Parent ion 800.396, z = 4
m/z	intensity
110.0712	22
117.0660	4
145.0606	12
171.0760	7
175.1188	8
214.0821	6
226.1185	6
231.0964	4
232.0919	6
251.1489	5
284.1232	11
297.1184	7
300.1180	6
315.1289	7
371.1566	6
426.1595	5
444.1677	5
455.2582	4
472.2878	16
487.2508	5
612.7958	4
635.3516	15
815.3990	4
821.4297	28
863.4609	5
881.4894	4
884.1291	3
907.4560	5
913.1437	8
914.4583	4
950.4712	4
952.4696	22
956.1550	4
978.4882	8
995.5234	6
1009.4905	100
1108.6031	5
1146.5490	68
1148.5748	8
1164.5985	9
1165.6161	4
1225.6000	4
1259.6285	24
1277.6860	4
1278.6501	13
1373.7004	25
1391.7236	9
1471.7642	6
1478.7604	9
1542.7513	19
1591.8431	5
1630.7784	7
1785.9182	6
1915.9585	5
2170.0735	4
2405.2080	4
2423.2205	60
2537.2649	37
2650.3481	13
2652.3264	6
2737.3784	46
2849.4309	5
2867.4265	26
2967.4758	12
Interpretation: SGSTESLNPRPQTTISPADLHGMWYPTVR - 99%
Mods: none | Elemental formula: C139H216N40O45S | Monoisotopic mass: 3197.5564 Da | Matched intensity: 73% | Backbone bonds with an ion: 18 of 28 | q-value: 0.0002 | Residues the ladder does not order: S1-G2, P9-R10, P11-I15, P17-D19, P26-V28
Peak annotations: 110.0712: imm. H, 117.0660: a2, 145.0606: b2, 175.1188: y1, 214.0821: b3-18, 226.1185: int(PQ), 231.0964: int(TE), 232.0919: b3, 251.1489: int(LH), 284.1232: int(PAD), 315.1289: b4-18, 371.1566: int(SPAD), 444.1677: b5-18, 455.2582: y4-17, 472.2878: y4, 635.3516: y5, 815.3990: y14^2+, 821.4297: y6, 884.1291: y23^3+, 913.1437: y24^3+, 952.4696: y7, 956.1550: y25^3+, 1009.4905: y8, 1146.5490: y9, 1259.6285: y10, 1542.7513: y13, 2170.0735: y19, 2405.2080: y21-18, 2423.2205: y21, 2537.2649: y22, 2650.3481: y23, 2737.3784: y24, 2849.4309: y25-17, 2967.4758: y26

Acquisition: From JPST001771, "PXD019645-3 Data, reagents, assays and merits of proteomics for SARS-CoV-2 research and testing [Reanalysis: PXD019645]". Recorded for this sample: material: cells. Proteolysis was carried out with trypsin. The instrument used was Orbitrap Fusion Lumos.